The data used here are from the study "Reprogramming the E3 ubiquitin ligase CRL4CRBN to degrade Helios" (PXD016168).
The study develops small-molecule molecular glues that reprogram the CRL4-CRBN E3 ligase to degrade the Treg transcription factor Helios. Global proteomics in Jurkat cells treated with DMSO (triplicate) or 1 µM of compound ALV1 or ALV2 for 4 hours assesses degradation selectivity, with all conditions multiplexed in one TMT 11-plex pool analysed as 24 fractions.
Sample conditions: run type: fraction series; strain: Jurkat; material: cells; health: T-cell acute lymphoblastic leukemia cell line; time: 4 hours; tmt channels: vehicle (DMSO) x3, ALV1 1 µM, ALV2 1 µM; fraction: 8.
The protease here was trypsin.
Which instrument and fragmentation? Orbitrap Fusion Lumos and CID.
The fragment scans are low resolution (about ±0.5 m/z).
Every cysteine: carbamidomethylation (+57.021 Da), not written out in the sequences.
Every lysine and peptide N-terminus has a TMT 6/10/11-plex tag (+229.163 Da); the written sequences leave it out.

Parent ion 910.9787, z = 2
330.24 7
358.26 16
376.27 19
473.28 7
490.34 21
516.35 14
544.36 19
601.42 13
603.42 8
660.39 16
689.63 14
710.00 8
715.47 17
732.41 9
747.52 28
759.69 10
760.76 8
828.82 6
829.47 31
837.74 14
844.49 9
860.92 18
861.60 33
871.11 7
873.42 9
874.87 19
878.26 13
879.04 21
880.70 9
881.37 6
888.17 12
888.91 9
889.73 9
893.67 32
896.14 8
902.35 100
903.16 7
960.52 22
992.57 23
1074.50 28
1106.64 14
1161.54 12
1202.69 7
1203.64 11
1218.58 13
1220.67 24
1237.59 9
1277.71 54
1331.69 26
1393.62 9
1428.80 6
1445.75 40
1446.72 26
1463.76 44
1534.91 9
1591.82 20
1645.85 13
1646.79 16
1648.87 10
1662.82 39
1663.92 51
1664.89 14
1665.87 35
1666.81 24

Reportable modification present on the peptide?
No, none to report.

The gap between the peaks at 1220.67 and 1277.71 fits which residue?
Between the peaks lies a gap of 57.04, matching glycine (G), for which the residue mass is 57.02.

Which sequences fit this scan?
  GAWGNNMNSGLNK (99%)

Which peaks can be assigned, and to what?
330.24 [a2] | 358.26 [b2] | 376.27 [y1] | 473.28 [y2-NH3] | 490.34 [y2] | 516.35 [a3] | 544.36 [b3] | 601.42 [b4] | 603.42 [y3] | 660.39 [y4] | 715.47 [b5] | 732.41 [y11++] | 747.52 [y5] | 829.47 [b6] | 844.49 [y6-NH3] | 861.60 [y6] | 902.35 [prec-H2O++] | 960.52 [b7] | 992.57 [y7] | 1074.50 [b8] | 1106.64 [y8] | 1161.54 [b9] | 1202.69 [y9-H2O] | 1203.64 [y9-NH3] | 1218.58 [b10] | 1220.67 [y9] | 1277.71 [y10] | 1331.69 [b11] | 1428.80 [b12-NH3] | 1445.75 [b12] | 1463.76 [y11] | 1534.91 [y12]

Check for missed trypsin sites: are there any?
No.

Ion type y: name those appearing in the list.
y1, y2, y3, y4, y5, y6, y7, y8, y9, y10, y11 and y12.